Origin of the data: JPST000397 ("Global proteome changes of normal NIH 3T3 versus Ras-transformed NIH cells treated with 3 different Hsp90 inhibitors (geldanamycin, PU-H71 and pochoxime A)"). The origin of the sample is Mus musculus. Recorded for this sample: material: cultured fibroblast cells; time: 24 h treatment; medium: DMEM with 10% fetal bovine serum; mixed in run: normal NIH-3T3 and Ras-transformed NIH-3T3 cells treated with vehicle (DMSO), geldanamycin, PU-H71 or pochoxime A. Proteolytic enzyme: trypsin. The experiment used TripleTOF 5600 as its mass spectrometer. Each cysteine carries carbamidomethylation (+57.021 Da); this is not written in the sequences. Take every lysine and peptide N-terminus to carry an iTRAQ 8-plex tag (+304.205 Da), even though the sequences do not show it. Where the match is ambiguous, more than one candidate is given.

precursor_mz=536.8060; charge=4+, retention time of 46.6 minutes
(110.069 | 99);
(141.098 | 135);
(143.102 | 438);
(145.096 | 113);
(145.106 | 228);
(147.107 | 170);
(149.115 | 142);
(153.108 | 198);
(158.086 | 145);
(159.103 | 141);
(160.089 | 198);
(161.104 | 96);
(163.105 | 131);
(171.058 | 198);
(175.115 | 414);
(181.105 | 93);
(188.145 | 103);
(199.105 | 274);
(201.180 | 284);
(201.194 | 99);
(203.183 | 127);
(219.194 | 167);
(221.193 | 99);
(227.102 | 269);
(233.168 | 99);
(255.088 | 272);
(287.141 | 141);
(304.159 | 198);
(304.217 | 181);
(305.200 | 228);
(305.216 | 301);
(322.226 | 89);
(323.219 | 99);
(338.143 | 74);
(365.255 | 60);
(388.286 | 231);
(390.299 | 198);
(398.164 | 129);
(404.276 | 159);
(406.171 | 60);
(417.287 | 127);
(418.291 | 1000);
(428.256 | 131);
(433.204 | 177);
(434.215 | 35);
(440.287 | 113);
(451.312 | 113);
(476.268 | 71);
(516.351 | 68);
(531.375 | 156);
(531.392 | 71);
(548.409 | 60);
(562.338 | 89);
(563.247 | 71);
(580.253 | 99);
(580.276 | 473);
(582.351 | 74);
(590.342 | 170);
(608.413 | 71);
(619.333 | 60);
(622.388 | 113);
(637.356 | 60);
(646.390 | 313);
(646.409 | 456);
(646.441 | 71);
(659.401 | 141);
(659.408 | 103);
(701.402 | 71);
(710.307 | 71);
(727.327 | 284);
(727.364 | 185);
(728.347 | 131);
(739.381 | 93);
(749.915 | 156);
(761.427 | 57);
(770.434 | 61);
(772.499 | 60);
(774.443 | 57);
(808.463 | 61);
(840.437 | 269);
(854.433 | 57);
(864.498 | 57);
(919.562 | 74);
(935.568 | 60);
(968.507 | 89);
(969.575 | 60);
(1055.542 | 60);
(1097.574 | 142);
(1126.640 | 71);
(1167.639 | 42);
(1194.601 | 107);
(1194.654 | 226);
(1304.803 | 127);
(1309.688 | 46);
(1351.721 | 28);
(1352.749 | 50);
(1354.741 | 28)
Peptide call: ILDPEKLFFEER 0.99
Modified residues: only the fixed ones; Formula: C86[13C]14H158N22[15N]2O27; Theoretical neutral mass: 2143.2139 Da; Mass error: -8.8 ppm; Cleavages seen: 9 of 11; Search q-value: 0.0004; Protein's organism: Mus musculus; Measured neutral mass: 2143.195 Da
Fragment annotation: b1 = 418.291, y4 = 580.276, b3 = 646.409, y5 = 727.327, y6 = 840.437, y2 = 304.159, a1 = 390.299, y3 = 433.204, y9 2+ = 749.915, b2 = 531.375, int(PEK) = 659.401, b6 = 1304.803, int(PEKLF) = 919.562, y4-NH3 = 563.247, y8 2+ = 701.402, y5-NH3 = 710.307